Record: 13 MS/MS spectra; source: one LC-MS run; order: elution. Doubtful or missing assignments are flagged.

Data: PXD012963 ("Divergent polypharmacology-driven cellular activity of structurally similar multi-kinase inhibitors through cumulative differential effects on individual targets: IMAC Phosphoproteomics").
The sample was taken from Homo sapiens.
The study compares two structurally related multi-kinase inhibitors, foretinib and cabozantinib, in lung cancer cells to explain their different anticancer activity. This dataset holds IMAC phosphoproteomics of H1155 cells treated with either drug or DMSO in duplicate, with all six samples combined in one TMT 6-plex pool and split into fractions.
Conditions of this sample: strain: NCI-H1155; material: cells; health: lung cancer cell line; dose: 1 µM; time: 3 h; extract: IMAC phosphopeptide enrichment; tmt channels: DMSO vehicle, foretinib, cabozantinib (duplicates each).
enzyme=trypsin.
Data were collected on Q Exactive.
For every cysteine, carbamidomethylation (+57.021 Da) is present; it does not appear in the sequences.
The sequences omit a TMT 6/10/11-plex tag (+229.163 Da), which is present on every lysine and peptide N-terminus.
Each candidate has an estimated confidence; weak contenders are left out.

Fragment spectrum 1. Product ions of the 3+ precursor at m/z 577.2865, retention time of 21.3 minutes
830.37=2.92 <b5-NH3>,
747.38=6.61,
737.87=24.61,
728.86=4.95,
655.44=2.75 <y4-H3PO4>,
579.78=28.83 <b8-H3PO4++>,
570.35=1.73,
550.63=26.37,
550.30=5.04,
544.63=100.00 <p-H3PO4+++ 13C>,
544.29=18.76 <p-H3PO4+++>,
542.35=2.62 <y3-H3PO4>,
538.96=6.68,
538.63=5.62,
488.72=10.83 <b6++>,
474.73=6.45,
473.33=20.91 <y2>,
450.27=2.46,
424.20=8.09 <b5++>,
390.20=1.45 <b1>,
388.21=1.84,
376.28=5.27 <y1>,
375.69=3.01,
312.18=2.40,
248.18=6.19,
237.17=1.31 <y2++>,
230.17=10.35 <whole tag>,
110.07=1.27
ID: CGERDELS[Phospho]PK selected as M+1 (confidence 99%)
Calculated monoisotopic mass: 1727.8319 Da | Residues the ladder does not order: G2-D5, L7-S8

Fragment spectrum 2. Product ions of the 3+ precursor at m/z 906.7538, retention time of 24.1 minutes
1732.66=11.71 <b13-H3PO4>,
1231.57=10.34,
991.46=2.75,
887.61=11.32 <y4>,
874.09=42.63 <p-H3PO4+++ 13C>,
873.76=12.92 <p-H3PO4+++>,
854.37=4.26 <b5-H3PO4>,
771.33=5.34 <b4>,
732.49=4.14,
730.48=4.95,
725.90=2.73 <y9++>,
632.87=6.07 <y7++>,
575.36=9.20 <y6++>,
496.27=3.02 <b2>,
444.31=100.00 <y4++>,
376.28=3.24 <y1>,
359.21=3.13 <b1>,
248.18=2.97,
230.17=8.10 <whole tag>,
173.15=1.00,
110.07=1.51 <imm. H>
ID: EHCDT[Phospho]EGEADDFDPGKK selected as M+1 (confidence 99%)
Calculated monoisotopic mass: 2716.2296 Da | Residues the ladder does not order: C3-D4, T5-E8, A9-D10, F12-D13, P14-K16

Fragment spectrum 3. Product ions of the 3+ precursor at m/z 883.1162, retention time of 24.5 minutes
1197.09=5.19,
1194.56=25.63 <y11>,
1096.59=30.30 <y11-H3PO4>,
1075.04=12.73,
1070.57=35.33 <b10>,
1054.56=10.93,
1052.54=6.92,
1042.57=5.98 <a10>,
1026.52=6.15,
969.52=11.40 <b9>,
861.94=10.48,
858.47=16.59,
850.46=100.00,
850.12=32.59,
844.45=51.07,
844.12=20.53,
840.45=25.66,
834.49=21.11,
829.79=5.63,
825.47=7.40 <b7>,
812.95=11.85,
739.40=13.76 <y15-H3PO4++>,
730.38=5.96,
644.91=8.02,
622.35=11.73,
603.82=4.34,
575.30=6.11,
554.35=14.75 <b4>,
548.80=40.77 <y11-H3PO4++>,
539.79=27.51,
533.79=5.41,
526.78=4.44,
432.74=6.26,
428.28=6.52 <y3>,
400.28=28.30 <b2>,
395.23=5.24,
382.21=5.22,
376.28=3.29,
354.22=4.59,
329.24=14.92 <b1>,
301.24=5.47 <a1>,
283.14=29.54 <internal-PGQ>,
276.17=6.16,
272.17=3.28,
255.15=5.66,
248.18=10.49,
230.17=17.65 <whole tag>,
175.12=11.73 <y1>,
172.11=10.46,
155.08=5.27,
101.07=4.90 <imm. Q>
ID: VAPGPSSGSTPGQVPGSSALSS[Phospho]PRR selected as M+2 (confidence 45%); else VAPGPSSGSTPGQVPGSSALS[Phospho]SPRR selected as M+2 (confidence 15%); else VAPGPSSGSTPGQVPGSS[Phospho]ALSSPRR selected as M+2 (confidence 15%); else VAPGPSSGSTPGQVPGS[Phospho]SALSSPRR selected as M+2 (confidence 15%)
These differ only in where the modification sits.

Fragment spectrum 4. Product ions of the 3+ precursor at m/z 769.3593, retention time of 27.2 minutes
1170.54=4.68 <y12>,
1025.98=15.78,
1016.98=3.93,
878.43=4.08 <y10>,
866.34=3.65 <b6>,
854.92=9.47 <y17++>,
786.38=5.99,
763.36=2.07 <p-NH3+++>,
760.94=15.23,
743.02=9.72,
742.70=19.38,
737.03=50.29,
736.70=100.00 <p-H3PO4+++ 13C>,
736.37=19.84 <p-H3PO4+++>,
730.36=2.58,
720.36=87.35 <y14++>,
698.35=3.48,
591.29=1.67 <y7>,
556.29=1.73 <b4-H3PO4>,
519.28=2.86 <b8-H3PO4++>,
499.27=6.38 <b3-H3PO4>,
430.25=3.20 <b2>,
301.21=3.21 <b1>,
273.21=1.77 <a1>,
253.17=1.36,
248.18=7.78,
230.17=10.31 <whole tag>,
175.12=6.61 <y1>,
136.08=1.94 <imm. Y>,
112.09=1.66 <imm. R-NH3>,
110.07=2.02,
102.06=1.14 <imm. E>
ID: AES[Phospho]GPDLRYEVTSGGGGTSR selected as M+1 (confidence 90%)
Calculated monoisotopic mass: 2304.0586 Da | Residues the ladder does not order: G4-D6, L7-R8, Y9-E10, V11-S13, G14-S19

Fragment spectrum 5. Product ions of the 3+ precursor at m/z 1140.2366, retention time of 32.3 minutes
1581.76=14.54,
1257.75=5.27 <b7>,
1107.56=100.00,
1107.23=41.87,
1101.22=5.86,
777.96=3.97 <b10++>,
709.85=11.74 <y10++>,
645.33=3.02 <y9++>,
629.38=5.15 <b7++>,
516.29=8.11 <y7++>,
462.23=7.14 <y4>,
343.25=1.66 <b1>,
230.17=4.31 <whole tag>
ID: LLKEGEEPTVYS[Phospho]DEEEPKDESAR selected as M+1 (confidence 55%); else LLKEGEEPT[Phospho]VYSDEEEPKDESAR selected as M+1 (confidence 15%); else LLKEGEEPTVY[Phospho]SDEEEPKDESAR selected as M+1 (confidence 15%)
These differ only in where the modification sits.

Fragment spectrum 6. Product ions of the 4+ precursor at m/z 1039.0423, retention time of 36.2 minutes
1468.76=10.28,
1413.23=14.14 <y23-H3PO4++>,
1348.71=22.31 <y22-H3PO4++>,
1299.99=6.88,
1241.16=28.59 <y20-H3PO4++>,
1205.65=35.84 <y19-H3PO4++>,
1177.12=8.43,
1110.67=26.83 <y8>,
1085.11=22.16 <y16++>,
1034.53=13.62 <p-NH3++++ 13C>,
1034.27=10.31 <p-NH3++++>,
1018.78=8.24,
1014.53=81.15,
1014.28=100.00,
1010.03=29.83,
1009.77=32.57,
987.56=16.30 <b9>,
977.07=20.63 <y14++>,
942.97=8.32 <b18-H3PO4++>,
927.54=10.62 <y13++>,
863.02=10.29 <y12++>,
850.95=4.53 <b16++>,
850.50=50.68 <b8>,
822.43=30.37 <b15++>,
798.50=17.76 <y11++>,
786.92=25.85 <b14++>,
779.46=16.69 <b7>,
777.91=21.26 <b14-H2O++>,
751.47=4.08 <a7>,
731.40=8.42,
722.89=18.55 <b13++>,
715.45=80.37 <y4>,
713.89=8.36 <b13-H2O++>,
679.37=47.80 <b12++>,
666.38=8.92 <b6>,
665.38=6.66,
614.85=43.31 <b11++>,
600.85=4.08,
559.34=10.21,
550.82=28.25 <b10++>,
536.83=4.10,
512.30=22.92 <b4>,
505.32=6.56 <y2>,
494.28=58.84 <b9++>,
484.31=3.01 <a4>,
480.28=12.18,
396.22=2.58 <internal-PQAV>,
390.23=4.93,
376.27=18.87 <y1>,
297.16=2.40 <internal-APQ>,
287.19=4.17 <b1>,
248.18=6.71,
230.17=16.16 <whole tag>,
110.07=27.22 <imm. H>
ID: GPGAPGLAHLQESQAGS[Phospho]DTDVEEGKAPQAVPLEK selected as M+2 (confidence 95%)
Calculated monoisotopic mass: 4150.1192 Da | Residues the ladder does not order: P2-A4, P5-G6, S17-D18, T19-D20, G24-A26, P27-V30, P31-L32

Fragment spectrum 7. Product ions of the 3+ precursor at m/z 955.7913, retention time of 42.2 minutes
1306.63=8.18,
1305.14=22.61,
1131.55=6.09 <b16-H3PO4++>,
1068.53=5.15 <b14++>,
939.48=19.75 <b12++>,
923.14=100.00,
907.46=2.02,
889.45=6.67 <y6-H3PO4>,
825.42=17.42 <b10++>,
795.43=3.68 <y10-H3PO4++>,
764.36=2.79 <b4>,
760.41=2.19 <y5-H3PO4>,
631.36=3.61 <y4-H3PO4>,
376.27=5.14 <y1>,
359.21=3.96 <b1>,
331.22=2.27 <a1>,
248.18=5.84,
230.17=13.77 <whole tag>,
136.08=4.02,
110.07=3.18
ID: EFEENGLEKDLDEEGS[Phospho]EK selected as M+1 (confidence 95%)
Calculated monoisotopic mass: 2863.3621 Da | Residues the ladder does not order: F2-E4, N5-D10, L11-D12, G15-E17

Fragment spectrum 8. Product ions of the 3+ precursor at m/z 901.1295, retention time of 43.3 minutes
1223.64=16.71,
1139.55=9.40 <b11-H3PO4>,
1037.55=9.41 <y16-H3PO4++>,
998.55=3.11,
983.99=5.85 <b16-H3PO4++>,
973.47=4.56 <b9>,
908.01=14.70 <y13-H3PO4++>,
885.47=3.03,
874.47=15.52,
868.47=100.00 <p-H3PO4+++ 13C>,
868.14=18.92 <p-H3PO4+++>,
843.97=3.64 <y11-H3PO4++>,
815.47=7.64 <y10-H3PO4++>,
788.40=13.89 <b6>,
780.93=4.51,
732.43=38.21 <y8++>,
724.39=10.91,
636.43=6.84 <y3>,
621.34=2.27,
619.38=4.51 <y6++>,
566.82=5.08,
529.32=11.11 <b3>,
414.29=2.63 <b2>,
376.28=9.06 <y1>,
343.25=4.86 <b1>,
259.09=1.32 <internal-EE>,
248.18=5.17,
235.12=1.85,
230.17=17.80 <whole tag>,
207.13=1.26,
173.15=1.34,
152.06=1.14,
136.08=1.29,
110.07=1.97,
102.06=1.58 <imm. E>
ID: LADSGDGAGPS[Phospho]PEEKDFLK selected as M+1 (confidence 99%)
Calculated monoisotopic mass: 2699.3664 Da | Residues the ladder does not order: S4-D6, G7-G9, P10-S11, P12-E13, E14-D16, F17-L18

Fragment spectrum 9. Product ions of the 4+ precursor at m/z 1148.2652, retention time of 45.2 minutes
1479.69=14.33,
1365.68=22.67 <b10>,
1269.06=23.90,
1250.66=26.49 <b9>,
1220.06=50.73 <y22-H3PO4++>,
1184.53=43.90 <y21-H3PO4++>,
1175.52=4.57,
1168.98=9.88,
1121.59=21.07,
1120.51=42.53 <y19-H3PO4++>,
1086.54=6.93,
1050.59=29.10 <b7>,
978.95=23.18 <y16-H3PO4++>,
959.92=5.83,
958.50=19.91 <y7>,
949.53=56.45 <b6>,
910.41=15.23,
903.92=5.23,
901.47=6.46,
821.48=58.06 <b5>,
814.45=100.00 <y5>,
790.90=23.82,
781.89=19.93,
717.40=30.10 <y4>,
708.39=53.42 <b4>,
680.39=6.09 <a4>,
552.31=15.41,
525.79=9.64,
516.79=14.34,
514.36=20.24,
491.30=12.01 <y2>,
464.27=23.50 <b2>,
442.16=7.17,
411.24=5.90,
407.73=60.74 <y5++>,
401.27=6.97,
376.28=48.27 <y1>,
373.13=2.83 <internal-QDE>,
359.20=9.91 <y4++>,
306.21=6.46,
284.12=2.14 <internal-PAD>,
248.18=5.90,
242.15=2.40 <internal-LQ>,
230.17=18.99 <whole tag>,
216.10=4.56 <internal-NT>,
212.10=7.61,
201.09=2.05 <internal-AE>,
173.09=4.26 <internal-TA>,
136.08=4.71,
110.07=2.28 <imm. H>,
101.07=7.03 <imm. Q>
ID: FSPFLQTAEDNTQDEVAGAPADHHGPS[Phospho]DEEQGSPPEDK selected as M+2 (confidence 40%); else FSPFLQTAEDN[Deamidated]TQDEVAGAPADHHGPS[Phospho]DEEQGSPPEDK selected as M+1 (confidence 25%); else FSPFLQTAEDNTQ[Deamidated]DEVAGAPADHHGPS[Phospho]DEEQGSPPEDK selected as M+1 (confidence 20%)
The extra dalton could be deamidation or an isotope peak.

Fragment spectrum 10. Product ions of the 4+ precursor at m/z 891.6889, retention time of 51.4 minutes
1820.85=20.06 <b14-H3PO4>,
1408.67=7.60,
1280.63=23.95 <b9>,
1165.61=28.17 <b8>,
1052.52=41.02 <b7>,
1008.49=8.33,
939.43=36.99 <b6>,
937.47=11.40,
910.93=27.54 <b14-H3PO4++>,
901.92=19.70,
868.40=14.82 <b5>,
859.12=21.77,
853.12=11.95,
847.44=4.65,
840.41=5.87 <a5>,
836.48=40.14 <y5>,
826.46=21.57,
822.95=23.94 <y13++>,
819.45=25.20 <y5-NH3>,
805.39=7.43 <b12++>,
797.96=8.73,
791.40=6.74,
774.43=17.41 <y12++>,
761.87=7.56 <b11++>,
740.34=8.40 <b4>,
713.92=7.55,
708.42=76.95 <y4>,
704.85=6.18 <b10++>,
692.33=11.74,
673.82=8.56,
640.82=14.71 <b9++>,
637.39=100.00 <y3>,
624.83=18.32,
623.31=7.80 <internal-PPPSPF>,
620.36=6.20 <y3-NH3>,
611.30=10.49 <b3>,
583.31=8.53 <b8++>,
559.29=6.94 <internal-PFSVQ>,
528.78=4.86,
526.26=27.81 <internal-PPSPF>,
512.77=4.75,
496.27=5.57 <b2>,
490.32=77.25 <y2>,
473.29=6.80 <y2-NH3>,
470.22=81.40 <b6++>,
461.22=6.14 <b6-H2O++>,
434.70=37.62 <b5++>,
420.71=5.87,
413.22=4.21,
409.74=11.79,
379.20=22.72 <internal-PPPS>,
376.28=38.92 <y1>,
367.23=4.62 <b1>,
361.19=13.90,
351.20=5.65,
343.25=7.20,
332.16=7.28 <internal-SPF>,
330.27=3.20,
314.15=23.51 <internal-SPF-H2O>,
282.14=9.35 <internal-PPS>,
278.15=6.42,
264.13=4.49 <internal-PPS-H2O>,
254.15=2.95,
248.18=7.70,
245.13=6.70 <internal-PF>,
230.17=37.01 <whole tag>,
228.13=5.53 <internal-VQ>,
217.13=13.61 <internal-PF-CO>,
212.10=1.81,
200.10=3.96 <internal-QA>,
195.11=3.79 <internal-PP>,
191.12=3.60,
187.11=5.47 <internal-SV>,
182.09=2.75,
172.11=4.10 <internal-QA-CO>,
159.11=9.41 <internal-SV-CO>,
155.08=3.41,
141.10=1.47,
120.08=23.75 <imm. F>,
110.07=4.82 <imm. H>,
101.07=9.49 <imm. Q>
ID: HEDEQALLDQNSQT[Phospho]PPPSPFSVQAFNK selected as M+1 (confidence 90%); else HEDEQALLDQNS[Phospho]QTPPPSPFSVQAFNK selected as M+1 (confidence 5%)
These differ only in where the modification sits.
Calculated monoisotopic mass: 3561.7183 Da | Residues the ladder does not order: Q13-T14, P16-V22

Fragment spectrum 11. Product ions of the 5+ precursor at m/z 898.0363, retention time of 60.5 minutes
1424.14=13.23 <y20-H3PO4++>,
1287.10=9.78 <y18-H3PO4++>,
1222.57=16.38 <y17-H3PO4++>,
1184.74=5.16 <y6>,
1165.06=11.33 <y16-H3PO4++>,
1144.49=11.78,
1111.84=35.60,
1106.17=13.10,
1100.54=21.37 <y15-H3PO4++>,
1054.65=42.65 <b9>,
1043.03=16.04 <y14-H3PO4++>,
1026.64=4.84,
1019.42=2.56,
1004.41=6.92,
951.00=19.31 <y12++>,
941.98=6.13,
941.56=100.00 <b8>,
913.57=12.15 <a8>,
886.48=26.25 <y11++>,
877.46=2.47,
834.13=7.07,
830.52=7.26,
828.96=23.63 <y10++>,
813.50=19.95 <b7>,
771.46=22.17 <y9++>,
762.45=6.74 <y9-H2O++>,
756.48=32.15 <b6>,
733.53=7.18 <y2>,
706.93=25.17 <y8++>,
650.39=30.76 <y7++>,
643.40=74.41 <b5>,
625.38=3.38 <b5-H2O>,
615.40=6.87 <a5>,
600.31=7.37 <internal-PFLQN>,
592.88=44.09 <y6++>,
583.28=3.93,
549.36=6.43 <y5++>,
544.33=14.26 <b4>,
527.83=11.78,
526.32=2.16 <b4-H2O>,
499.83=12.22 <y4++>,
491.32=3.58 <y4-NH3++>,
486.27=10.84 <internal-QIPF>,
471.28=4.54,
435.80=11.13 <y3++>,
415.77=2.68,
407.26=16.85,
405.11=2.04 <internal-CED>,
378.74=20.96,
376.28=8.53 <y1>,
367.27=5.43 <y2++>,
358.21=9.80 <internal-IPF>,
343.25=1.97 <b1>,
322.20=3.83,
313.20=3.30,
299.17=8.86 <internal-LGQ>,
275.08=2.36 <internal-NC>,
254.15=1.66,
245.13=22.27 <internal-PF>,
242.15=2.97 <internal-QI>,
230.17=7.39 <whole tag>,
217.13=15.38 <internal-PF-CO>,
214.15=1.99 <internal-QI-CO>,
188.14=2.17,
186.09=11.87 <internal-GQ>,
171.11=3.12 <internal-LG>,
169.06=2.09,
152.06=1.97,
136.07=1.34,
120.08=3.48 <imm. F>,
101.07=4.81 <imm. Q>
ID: LGGSVLGQIPFLQNCEDEDS[Phospho]DEDDELDSVQHKK selected as M+2 (confidence 98%)
Calculated monoisotopic mass: 4483.1347 Da | Residues the ladder does not order: G2-S4, P10-D21

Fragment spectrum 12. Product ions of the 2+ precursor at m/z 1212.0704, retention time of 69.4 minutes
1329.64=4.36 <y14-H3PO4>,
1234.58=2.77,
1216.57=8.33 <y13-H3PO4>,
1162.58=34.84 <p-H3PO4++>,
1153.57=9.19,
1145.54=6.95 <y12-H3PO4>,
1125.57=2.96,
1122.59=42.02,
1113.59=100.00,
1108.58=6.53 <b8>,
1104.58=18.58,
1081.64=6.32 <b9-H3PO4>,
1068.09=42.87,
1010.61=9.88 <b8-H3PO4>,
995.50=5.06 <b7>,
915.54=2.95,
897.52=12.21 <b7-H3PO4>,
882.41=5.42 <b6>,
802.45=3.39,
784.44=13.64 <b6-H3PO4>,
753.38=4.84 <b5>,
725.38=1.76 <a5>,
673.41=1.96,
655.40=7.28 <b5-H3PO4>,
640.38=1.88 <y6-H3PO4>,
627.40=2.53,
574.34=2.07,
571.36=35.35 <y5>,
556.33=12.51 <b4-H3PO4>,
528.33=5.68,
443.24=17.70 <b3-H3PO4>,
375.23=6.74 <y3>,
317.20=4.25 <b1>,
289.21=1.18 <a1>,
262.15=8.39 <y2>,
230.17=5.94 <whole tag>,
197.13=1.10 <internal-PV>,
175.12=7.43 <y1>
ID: SGS[Phospho]IVELIAGGGSSCS[Phospho]PVLSR selected as M+1 (confidence 95%)
Calculated monoisotopic mass: 2421.1215 Da | Residues the ladder does not order: G2-V5, A9-S16, P17-V18

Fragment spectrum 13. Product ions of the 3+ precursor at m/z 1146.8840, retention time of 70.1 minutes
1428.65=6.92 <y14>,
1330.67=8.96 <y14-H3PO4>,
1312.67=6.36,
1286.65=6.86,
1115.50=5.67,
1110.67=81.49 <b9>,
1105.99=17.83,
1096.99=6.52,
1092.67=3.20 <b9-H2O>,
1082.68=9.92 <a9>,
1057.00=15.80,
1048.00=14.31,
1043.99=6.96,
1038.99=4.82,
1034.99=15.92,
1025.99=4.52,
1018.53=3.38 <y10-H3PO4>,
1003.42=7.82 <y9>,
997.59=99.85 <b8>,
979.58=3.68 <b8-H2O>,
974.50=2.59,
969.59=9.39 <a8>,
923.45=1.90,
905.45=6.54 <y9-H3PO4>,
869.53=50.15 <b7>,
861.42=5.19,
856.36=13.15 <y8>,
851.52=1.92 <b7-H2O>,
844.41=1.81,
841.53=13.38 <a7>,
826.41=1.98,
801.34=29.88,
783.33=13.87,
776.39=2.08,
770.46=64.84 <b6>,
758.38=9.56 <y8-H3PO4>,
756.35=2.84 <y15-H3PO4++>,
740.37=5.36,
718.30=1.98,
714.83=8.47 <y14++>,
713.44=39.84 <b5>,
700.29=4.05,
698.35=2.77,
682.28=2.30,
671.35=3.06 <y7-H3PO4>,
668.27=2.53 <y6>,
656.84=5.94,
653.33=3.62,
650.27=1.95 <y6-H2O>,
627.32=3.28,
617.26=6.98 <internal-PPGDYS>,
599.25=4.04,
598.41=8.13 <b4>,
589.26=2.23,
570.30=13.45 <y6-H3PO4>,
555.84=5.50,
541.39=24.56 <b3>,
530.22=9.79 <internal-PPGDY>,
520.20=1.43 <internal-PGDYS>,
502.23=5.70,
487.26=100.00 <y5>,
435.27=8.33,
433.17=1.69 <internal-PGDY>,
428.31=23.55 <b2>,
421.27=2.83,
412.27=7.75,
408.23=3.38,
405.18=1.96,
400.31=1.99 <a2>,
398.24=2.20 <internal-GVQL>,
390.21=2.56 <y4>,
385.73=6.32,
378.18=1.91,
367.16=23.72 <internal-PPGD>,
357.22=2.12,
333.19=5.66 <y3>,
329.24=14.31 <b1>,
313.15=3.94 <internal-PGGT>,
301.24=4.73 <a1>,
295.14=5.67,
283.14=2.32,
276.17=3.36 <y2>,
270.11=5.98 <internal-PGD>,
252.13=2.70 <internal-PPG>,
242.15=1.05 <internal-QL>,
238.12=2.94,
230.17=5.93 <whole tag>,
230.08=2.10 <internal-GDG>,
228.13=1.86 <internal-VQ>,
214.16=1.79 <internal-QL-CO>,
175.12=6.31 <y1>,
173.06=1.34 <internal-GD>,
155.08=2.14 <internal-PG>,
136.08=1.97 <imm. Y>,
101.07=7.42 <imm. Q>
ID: VVLGDGVQLPPGDYSTT[Phospho]PGGTLFSTT[Phospho]PGGTR selected as M+2 (confidence 75%); else VVLGDGVQLPPGDYS[Phospho]TTPGGTLFSTT[Phospho]PGGTR selected as M+2 (confidence 10%); else VVLGDGVQLPPGDY[Phospho]STTPGGTLFSTT[Phospho]PGGTR selected as M+2 (confidence 5%); else VVLGDGVQLPPGDYST[Phospho]TPGGTLFSTT[Phospho]PGGTR selected as M+2 (confidence 5%)
These differ only in where the modification sits.